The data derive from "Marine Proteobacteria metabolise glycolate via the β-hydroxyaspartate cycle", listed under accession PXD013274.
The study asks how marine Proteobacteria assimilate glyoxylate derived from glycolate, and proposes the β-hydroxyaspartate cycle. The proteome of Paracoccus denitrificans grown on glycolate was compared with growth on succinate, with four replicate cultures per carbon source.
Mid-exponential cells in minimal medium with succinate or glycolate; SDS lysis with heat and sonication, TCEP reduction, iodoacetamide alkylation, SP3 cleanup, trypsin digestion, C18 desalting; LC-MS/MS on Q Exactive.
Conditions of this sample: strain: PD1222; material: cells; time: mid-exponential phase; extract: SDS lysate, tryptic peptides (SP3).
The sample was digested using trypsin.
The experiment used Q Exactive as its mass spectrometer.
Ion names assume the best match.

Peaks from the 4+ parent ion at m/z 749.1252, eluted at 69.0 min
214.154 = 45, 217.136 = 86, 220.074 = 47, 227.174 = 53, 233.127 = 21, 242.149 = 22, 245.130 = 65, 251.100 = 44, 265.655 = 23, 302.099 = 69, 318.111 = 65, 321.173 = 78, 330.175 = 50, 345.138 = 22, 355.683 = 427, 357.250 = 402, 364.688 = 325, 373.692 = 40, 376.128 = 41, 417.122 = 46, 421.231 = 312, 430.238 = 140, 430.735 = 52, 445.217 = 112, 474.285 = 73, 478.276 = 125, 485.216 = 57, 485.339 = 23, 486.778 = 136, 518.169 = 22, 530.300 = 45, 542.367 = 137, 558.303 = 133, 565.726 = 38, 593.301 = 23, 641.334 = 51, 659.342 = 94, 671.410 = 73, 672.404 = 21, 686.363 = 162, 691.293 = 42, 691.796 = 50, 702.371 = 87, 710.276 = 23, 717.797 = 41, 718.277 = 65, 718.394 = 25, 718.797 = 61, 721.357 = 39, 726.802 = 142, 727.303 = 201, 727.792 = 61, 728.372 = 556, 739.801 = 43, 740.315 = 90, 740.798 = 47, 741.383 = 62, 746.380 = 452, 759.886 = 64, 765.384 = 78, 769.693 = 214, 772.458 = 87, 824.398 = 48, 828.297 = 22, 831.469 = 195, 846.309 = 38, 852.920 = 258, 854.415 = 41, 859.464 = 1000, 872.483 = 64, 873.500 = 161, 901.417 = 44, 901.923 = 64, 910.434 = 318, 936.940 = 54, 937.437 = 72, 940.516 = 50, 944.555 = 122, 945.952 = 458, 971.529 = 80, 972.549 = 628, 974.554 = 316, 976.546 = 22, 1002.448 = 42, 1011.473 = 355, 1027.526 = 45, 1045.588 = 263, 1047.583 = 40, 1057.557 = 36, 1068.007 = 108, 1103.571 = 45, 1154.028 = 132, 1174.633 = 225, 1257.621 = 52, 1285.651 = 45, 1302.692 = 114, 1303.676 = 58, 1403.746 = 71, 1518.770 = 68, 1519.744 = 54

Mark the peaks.
y3 +PLK (357.25); y4 +K (485.34); y5 +G (542.37); y6 +E (671.41); y7 +T (772.46); y8 +T (873.50); y9 +T (974.55); y10 +A (1045.59); y12 +QE (1302.69); y13 +T (1403.75); y13²⁺ (702.37); y14 +D (1518.77); y14²⁺ (759.89); y15²⁺ +E (824.40); y16²⁺ +G (852.92); y18²⁺ +AD (945.95); y19²⁺ +M (1011.47); y20²⁺ +L (1068.01); b5 (445.22); b6 +I (558.30); b7 +T (659.34); b7²⁺ (330.18); b8 +S (746.38); b8²⁺ (373.69); b9 +L (859.46); b9²⁺ (430.24); b10 +L (972.55); b10²⁺ (486.78); b12 +MA (1174.63); b18²⁺ (910.43); y12-NH3 (1285.65); y18-H2O²⁺ (936.94); y18-NH3²⁺ (937.44); b7-H2O (641.33); b7-H2O²⁺ (321.17); b8-H2O (728.37); b8-H2O²⁺ (364.69); b9-H2O²⁺ (421.23); b18-H2O²⁺ (901.42); b18-NH3²⁺ (901.92); a9 (831.47); a10 (944.56); internal-LM-CO (217.14); internal-LL (227.17); internal-LM (245.13); internal-DGE (302.10); internal-MAD (318.11); internal-DTQ (345.14)

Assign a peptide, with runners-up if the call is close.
{"RGSGSITSLLMADGEDTQEATTTEGKPLK": "confident"}

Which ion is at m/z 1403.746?
The signal at m/z 1403.746 corresponds to y13, namely the last 13 residues (TQEATTTEGKPLK), charge 1+.

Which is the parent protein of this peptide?
Two component, sigma54 specific, transcriptional regulator, Fis family (Pden_2964, A1B6A4), residues 362 to 390.